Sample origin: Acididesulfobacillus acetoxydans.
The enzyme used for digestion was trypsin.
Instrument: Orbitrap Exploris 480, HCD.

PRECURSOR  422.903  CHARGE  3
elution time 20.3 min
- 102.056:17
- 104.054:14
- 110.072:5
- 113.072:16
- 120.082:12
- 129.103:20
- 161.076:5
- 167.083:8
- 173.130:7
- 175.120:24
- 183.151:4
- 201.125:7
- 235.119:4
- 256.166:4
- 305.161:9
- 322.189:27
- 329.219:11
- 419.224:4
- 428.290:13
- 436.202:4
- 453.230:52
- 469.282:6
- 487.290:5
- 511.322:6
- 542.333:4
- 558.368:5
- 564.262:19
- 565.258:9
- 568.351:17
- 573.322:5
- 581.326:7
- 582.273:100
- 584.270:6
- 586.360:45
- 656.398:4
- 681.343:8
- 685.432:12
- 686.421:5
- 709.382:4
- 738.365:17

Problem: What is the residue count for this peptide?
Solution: 11 amino acid residues.

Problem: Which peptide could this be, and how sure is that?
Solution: KTVVTGVEMFR (0.99)

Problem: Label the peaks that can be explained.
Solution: 582.273 y4; 453.230 y3; 586.360 b6; 322.189 y2; 175.120 y1; 564.262 y4-H2O; 568.351 b6-H2O; 738.365 y6; 102.056 imm. E; 104.054 imm. M; 428.290 b4; 685.432 b7; 120.082 imm. F; 329.219 b3; 305.161 y2-NH3; 681.343 y5; 173.130 int(TV-CO); 201.125 int(TV); 511.322 b5-H2O; 558.368 a6; 436.202 y3-NH3; 256.166 b5-H2O^2+

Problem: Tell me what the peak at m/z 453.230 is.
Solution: Ion y3 is the peak at m/z 453.230: the last 3 residues (MFR), charge 1+.

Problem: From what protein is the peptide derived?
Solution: Elongation factor Tu (tuf, A0A8S0W6T7), residues 259 to 269.

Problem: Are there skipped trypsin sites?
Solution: After K1; 1 in total.